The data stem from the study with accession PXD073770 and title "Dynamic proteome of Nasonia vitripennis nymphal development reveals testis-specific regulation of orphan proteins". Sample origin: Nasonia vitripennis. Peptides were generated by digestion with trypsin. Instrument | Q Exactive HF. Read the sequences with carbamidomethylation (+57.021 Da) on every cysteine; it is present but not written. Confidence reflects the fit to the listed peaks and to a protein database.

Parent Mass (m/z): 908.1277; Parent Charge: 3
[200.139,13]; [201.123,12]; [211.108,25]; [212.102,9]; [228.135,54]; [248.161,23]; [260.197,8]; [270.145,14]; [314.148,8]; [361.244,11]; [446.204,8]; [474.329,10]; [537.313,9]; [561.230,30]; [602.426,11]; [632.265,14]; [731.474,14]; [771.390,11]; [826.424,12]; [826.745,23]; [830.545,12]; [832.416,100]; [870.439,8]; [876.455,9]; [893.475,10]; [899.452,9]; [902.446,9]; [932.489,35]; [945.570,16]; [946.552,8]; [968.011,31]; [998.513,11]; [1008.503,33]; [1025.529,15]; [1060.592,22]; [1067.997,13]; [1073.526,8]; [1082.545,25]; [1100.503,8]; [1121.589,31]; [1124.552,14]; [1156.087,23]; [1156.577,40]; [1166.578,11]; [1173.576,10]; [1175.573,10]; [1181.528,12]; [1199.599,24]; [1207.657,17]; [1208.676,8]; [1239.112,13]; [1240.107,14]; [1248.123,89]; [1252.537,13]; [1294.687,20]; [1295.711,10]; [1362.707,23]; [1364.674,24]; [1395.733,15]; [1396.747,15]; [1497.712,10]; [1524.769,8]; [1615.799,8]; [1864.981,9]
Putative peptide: LNPSFNDAPNKETSFDDVEKLITK (confidence 99%)
Modified residues: none
Calculated monoisotopic mass: 2721.3497 Da
Explained intensity: 62%
Residues the ladder does not order: L1-N2, P9-K11, T23-K24
Fragment ions:
[200.139,13] a2; [201.123,12] unknown; [211.108,25] b2-NH3; [212.102,9] int. NP; [228.135,54] b2; [248.161,23] y2; [260.197,8] unknown; [270.145,14] unknown; [314.148,8] unknown; [361.244,11] y3; [446.204,8] int. NPSF; [474.329,10] y4; [537.313,9] unknown; [561.230,30] int. PSFND; [602.426,11] y5; [632.265,14] int. PSFNDA; [731.474,14] y6; [771.390,11] unknown; [826.424,12] unknown; [826.745,23] unknown; [830.545,12] y7; [832.416,100] y22+++; [870.439,8] unknown; [876.455,9] unknown; [893.475,10] unknown; [899.452,9] unknown; [902.446,9] precursor-NH3+++; [932.489,35] y16++; [945.570,16] y8; [946.552,8] unknown; [968.011,31] y17++; [998.513,11] unknown; [1008.503,33] unknown; [1025.529,15] y18++; [1060.592,22] y9; [1067.997,13] unknown; [1073.526,8] y19-H2O++; [1082.545,25] y19++; [1100.503,8] unknown; [1121.589,31] unknown; [1124.552,14] unknown; [1156.087,23] y20++; [1156.577,40] unknown; [1166.578,11] unknown; [1173.576,10] unknown; [1175.573,10] unknown; [1181.528,12] unknown; [1199.599,24] y21++; [1207.657,17] y10; [1208.676,8] unknown; [1239.112,13] y22-H2O++; [1240.107,14] unknown; [1248.123,89] y22++; [1252.537,13] unknown; [1294.687,20] y11; [1295.711,10] unknown; [1362.707,23] unknown; [1364.674,24] unknown; [1395.733,15] y12; [1396.747,15] y12 iso1; [1497.712,10] b14-H2O; [1524.769,8] y13; [1615.799,8] unknown; [1864.981,9] unknown
Probably mixed in: VTSYNELDDQLNYLK [z=2] - b2 201.123; y2 260.197; y7 893.475; y8 1008.503; y9 1121.589; y11 1364.674